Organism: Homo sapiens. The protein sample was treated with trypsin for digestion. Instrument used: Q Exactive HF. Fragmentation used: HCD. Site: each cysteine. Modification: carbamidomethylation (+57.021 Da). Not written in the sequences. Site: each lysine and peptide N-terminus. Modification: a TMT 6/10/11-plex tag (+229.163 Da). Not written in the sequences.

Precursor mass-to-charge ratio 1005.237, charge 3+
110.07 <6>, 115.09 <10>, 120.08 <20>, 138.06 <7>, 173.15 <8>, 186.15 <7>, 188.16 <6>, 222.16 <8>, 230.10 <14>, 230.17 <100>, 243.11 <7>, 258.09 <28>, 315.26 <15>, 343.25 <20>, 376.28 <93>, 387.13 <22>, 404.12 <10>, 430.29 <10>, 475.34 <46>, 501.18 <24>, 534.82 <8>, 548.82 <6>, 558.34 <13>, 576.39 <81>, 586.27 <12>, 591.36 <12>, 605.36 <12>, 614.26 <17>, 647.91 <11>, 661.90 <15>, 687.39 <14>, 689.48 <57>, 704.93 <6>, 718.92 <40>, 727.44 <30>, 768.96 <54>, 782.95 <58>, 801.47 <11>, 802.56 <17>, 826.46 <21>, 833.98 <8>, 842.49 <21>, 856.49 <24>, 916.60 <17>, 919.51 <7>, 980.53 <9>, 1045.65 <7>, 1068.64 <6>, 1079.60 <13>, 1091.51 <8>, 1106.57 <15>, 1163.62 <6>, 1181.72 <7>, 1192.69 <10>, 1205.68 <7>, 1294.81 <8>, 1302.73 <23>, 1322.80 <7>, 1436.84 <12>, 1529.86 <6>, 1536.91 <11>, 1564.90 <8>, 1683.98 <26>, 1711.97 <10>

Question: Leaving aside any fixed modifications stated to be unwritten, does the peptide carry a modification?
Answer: No, nothing to report.

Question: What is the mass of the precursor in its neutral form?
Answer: Taking the proton mass 1.00728 off the m/z and then multiplying by 3 gives 3012.689 Da.

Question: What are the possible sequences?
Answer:
#1 LSQERPGVLLNQFPCENLLTVK: 0.99

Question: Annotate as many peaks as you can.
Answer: 376.28 -> y1, 475.34 -> y2, 576.39 -> y3, 689.48 -> y4, 802.56 -> y5, 916.60 -> y6, 1045.65 -> y7, 1205.68 -> y8, 1302.73 -> y9, 343.25 -> b1, 430.29 -> b2, 558.34 -> b3, 687.39 -> b4, 548.82 -> b8^2, 605.36 -> b9^2, 1322.80 -> b10, 661.90 -> b10^2, 1436.84 -> b11, 718.92 -> b11^2, 1564.90 -> b12, 782.95 -> b12^2, 1711.97 -> b13, 856.49 -> b13^2, 1106.57 -> b17^2, 826.46 -> b5-NH3, 980.53 -> b7-NH3, 1079.60 -> b8-NH3, 1192.69 -> b9-NH3, 315.26 -> a1, 1294.81 -> a10, 1536.91 -> a12, 1683.98 -> a13, 230.10 -> PC-CO internal, 243.11 -> NQ internal, 258.09 -> PC internal, 387.13 -> PCE internal, 404.12 -> CEN internal, 501.18 -> PCEN internal, 614.26 -> PCENL internal, 120.08 -> F immonium, 230.17 -> intact tag

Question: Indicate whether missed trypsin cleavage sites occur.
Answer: None present.

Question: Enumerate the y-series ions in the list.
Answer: y1, y2, y3, y4, y5, y6, y7, y8 and y9.